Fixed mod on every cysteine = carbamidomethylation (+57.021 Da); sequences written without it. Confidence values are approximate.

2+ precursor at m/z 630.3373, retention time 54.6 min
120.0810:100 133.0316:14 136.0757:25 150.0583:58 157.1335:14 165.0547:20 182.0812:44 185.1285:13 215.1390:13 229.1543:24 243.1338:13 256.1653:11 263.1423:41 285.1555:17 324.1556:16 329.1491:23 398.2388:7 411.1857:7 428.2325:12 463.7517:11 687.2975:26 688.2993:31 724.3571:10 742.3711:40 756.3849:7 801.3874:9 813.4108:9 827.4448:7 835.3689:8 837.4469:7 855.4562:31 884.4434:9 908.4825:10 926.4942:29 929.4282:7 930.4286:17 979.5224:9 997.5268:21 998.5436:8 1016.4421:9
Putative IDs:
- VGQLSEGAIAAIM	0.99
Mods: none
Theoretical neutral mass: 1258.6591 Da
Mass error: +0.7 ppm
Bond coverage: 7 of 12
Organism: Homo sapiens
Peptide ends: one end was not made by the enzyme
Order taken from the database: V1-Q3, S5-A8
What each peak is: [(150.0583, "y1"), (263.1423, "y2"), (285.1555, "b3"), (398.2388, "b4"), (742.3711, "b8"), (855.4562, "b9"), (926.4942, "b10"), (997.5268, "b11"), (724.3571, "b8-H2O"), (837.4469, "b9-H2O"), (908.4825, "b10-H2O"), (979.5224, "b11-H2O"), (256.1653, "internal AIA")]

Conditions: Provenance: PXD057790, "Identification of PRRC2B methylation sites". Sample: Homo sapiens. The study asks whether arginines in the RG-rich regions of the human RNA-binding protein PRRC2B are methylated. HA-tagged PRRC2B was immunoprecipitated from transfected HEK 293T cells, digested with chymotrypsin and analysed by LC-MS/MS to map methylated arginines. The sample: strain: HEK 293T; extract: chymotrypsin digest. Digested with chymotrypsin. The fragmentation method was HCD, and the measurements were made on Q Exactive.